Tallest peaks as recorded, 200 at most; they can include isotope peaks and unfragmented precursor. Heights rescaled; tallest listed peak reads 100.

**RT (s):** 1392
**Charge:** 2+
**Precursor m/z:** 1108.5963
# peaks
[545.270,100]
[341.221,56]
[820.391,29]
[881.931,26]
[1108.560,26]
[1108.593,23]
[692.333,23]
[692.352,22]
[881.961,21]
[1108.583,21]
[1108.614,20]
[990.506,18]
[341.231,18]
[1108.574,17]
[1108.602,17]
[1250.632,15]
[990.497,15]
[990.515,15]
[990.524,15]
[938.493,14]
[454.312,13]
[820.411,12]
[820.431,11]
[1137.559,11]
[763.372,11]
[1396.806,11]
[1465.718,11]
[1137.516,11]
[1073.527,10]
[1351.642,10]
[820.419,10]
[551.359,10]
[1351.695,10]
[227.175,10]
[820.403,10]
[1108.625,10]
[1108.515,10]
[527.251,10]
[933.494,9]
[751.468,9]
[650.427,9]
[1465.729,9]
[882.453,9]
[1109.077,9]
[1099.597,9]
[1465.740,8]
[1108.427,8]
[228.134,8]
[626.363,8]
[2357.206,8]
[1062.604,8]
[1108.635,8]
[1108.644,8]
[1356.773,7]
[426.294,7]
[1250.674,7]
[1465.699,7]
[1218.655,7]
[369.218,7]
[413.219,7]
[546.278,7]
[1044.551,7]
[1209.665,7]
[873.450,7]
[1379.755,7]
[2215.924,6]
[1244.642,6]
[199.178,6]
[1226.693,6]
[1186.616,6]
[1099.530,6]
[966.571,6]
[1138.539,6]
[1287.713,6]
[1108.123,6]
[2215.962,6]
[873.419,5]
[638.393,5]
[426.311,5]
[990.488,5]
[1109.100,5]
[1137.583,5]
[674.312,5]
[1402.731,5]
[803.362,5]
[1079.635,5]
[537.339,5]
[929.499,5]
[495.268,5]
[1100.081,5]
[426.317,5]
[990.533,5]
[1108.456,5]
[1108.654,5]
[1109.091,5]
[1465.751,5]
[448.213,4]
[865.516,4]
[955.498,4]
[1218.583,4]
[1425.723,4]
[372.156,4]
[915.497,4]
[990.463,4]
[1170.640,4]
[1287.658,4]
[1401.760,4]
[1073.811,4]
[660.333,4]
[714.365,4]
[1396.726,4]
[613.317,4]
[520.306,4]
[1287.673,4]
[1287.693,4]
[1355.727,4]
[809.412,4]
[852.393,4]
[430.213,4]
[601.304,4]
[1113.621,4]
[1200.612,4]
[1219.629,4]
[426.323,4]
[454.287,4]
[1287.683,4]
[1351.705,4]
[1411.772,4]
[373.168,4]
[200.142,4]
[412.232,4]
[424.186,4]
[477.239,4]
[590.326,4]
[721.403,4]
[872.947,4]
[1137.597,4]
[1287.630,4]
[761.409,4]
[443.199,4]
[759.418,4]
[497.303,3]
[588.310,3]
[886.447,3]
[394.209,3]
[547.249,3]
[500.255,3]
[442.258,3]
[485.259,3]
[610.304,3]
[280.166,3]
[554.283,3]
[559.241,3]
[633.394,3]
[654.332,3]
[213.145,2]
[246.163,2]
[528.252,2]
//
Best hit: LLNLPVTNTLM(+15.99)GLGAFPGTDR (99%)
Calculated mass: 2215.1671 Da; Bond coverage: 16 of 20; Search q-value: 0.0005; Precursor neutral mass: 2215.178 Da; Order taken from the database: G18-R21
Labelled peaks: y5 = 545.27, b3 = 341.22, y8 = 820.39, y17^2 = 881.93, precursor^2 = 1108.59, y6 = 692.33, y12 = 1250.63, y10 = 990.50, y18^2 = 938.49, b4 = 454.31, y7 = 763.37, b13 = 1396.81, y14 = 1465.72, y11 = 1137.52, y13 = 1351.64, b5 = 551.36, b2 = 227.18, y5-H2O = 527.25, y9 = 933.49, b7 = 751.47, b6 = 650.43, precursor-H2O^2 = 1099.60, int LN = 228.13, b10-NH3 = 1062.60, y5 M+1 = 546.28, b11-NH3 = 1209.67, y17-H2O^2 M+1 = 873.45, b13-NH3 = 1379.76, a2 = 199.18, b11 = 1226.69, y12-CH4SO = 1186.62, b9 = 966.57, y17-NH3^2 = 873.42, a4 = 426.31, y6-H2O = 674.31, y8-NH3 = 803.36, b10 = 1079.64, y18-H2O^2 = 929.50, precursor-NH3^2 = 1100.08, y4 = 448.21, b8 = 865.52, y13-CH4SO = 1287.67, y4-H2O = 430.21, int LN-CO = 200.14, y17-H2O^2 = 872.95, b6-NH3 = 633.39, y5-H2O M+1 = 528.25

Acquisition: The proteins had been digested by trypsin. The mass spectrometer was Q Exactive HF.